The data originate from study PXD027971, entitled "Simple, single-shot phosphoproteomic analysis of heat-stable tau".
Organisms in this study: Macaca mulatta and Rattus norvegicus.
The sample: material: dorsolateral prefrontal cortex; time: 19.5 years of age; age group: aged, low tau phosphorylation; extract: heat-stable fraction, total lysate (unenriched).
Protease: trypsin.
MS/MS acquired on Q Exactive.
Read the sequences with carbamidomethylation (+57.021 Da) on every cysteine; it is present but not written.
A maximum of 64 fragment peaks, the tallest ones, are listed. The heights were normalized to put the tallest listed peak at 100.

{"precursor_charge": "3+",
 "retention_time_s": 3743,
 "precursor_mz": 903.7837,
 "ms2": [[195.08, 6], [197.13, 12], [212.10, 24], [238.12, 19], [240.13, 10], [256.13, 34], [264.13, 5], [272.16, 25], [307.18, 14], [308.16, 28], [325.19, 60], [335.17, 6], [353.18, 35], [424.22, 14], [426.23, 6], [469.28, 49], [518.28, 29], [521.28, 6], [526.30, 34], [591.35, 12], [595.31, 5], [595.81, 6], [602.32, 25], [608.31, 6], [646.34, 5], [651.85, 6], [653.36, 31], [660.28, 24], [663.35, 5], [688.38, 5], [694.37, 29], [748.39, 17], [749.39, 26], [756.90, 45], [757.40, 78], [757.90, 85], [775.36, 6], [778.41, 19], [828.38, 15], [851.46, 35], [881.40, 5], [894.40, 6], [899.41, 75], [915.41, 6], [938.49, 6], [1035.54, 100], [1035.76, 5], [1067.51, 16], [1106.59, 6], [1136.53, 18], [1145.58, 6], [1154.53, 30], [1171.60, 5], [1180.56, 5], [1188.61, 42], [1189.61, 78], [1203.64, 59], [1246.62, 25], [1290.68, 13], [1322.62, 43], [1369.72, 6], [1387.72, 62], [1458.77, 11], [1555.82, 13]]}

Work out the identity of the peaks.
- 1035.54: y10
- 899.41: b9
- 1387.72: y14
- 1203.64: y12
- 469.28: y4
- 1322.62: b14
- 851.46: y8
- 353.18: int PASP
- 256.13: int PAS
- 653.36: y6
- 1154.53: b12
- 518.28: y10^2+
- 694.37: y14^2+
- 602.32: y12^2+
- 660.28: b6
- 778.41: y16^2+
- 238.12: int PAS-18
- 1136.53: b12-18
- 1067.51: b11
- 828.38: b8
- 424.22: int PASPA
- 1290.68: y13
- 1555.82: y16
- 1458.77: y15
- 240.13: int PAA
- 1145.58: y24-17^2+
- 1369.72: y14-18
- 426.23: y8^2+
- 938.49: y9
- 1106.59: y11
- 521.28: int PASPAP
- 881.40: b9-18

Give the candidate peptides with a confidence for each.
ASDEKEPAAPASPAPSPAPSPTPSPPQK (almost certain, 99%)

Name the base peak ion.
The peak at m/z 1035.54 is y10: the last 10 residues (PSPTPSPPQK), charge 1+.

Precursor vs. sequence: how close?
That is an error of 0.0 ppm, since the calculated m/z is 903.7837.

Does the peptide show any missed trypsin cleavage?
1; cleavage was missed after K5.